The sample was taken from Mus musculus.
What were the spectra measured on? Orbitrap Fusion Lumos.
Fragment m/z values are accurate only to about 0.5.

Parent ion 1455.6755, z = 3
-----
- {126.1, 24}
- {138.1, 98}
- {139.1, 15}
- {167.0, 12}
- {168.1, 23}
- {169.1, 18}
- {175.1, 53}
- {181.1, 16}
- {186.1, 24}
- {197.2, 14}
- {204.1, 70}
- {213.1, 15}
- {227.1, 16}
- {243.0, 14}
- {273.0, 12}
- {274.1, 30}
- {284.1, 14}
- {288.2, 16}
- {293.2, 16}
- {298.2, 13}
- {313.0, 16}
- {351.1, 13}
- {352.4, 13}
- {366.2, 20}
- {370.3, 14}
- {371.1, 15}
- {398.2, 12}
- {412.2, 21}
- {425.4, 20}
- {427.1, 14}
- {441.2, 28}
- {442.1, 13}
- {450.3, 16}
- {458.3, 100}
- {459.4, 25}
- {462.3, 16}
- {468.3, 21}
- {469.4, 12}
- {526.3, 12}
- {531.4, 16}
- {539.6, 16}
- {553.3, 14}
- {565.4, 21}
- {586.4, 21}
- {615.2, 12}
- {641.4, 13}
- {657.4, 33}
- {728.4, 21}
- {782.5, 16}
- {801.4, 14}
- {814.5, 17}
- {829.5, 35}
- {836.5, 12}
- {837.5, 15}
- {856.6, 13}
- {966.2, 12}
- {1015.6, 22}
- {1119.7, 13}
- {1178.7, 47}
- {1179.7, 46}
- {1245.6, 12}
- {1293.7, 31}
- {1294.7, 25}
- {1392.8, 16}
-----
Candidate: unassigned
Neutral mass: 4364.005 Da